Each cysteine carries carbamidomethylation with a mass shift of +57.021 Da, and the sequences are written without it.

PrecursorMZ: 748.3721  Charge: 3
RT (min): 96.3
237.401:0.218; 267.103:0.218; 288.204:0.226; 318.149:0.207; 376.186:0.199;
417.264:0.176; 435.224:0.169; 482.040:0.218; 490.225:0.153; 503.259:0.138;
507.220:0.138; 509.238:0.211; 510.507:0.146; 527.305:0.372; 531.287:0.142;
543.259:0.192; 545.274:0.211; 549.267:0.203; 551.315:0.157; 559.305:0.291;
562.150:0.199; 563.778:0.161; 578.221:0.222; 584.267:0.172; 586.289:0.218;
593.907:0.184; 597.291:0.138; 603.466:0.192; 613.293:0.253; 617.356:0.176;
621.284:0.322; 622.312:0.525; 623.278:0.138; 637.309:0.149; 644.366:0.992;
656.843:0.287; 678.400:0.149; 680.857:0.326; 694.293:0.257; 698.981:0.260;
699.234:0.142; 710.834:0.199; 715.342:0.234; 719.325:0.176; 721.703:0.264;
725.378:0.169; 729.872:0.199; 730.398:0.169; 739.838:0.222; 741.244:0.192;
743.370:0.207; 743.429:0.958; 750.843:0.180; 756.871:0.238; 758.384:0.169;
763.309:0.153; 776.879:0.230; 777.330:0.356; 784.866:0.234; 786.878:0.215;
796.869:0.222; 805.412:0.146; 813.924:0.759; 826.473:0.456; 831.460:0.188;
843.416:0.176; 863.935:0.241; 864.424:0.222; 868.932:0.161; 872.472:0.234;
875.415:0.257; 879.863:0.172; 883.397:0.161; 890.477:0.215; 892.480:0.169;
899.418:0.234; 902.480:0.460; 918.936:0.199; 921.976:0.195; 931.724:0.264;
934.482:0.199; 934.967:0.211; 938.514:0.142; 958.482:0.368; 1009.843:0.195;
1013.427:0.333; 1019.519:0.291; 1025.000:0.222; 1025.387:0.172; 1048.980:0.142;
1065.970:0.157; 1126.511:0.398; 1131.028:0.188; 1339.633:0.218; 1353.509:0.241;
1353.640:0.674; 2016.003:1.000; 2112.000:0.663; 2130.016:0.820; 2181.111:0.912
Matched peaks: 288.20: y2 +IR; 531.29: y4 +DQ; 644.37: y5 +L; 743.43: y6 +V; 890.48: y7 +M[Oxidation]; 559.31: y9 2+ +VQ; 756.87: y12 2+ +HEE; 934.48: y15 2+ +NQL; 2130.02: y17 +DF; 376.19: b3 +IDF; 490.23: b4 +N; 1126.51: b9; 613.29: b10 2+ +V; 1353.64: b11 +Q; 750.84: b12 2+ +M[Oxidation]; 826.47: y7-CH4SO; 872.47: y7-H2O; 527.31: y9-CH4SO 2+; 868.93: y14-NH3 2+; 2112.00: y17-H2O; 503.26: internal-FNQL; 509.24: internal-LHEE
Peptide call: IDFNQLHEEVQM[Oxidation]VLDQIR
Certainty: 0.99
Competing matches: -
Precursor mass error: -4.8 ppm; Intensity explained: 30%; Bond coverage: 11 of 17; Source protein: Uncharacterized protein LOC113062162 (LOC113062162, A0A6P6LSV4); Observed mass: 2242.094 Da

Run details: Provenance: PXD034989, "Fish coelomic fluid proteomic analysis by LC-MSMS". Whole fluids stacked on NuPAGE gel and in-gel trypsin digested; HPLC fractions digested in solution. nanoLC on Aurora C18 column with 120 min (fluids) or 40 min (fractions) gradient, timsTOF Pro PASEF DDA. The digestion used trypsin. Data were collected on timsTOF Pro.